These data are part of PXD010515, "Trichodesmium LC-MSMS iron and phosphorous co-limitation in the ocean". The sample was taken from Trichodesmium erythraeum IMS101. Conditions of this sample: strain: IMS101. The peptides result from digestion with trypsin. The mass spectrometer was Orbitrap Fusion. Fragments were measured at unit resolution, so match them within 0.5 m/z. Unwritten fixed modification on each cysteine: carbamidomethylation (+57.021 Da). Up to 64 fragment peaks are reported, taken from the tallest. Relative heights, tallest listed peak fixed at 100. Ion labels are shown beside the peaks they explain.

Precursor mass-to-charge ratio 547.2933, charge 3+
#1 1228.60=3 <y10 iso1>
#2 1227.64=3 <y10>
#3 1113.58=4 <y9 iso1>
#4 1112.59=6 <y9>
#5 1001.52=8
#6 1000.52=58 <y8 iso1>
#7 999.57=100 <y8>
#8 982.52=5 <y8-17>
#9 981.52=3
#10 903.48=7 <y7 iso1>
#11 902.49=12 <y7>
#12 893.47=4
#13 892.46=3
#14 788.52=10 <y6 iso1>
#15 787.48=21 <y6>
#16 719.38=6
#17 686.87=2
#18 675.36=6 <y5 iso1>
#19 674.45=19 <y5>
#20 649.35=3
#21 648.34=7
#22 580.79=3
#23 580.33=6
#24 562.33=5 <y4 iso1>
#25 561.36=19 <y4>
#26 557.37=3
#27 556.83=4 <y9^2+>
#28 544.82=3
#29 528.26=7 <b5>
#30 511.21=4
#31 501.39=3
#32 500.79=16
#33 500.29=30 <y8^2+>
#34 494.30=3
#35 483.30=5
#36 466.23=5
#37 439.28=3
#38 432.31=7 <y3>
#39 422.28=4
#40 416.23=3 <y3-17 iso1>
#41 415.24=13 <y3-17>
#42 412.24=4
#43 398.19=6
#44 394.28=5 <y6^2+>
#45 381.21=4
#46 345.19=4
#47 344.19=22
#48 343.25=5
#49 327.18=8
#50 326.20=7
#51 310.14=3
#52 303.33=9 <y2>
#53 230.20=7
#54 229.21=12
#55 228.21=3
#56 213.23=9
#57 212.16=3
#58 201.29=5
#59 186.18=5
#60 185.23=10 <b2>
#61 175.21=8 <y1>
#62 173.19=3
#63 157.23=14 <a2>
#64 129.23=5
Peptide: IANNDIPDILEEKR
Est. probability: 0.99
Modifications: none | Molecular formula: C70H118N20O25 | Intensity explained: 66% | Bonds covered: 11 of 13 | Species: Trichodesmium erythraeum | Neutral mass: 1638.858 Da | Order not fixed by the main ion series: I1-A2